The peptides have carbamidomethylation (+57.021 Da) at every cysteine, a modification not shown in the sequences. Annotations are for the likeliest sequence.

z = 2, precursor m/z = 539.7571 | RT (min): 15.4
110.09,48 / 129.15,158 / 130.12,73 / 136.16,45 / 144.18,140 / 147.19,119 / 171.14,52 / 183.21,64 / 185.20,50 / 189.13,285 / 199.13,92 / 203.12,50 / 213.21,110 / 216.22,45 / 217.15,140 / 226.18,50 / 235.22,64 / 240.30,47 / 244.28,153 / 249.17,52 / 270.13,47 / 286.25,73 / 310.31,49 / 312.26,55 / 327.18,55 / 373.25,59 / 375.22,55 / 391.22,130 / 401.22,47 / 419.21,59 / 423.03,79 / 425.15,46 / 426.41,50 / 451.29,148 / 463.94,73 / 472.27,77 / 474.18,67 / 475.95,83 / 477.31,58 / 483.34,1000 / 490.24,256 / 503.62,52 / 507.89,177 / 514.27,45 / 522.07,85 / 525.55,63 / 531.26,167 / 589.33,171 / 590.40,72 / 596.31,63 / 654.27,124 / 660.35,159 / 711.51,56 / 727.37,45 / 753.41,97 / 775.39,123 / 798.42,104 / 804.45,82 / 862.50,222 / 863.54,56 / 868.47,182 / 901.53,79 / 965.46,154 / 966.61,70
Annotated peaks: y1 +K (147.19), y2 +P (244.28), y3 +M(ox) (391.22), y6 +AVV (660.35), y7 +D (775.39), y8 +S (862.50), b2 +DT (217.15), b4 +SD (419.21), y1-H2O (129.15), y2-H2O (226.18), y3-H2O (373.25), b2-H2O (199.13), b3-H2O (286.25), b4-H2O (401.22), a2 (189.13), b5 or y4 (490.24), b6 or y5 (589.33), y8 isotope (863.54)
Ranking:
* DTSDAVVM(ox)PK, probability 99%
Mods: oxidation on M8 | Chemical formula: C44H75N11O18S | Monoisotopic mass: 1077.5012 Da | Precursor mass error: -1.5 ppm | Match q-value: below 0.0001 | Protein: Cytoplasmic dynein 2 intermediate chain 1 (DYNC2I1, Q8WVS4) | Protein's organism: Homo sapiens | Measured neutral mass: 1077.500 Da

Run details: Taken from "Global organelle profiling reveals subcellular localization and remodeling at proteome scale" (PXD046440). Organisms in this study: Homo sapiens and Human coronavirus OC43. Conditions of this sample: strain: HEK293; material: cells. Digestion was done with trypsin. For these measurements the instrument was Orbitrap Fusion Lumos and fragmentation was done by HCD. Fragment tolerance: 0.5 m/z.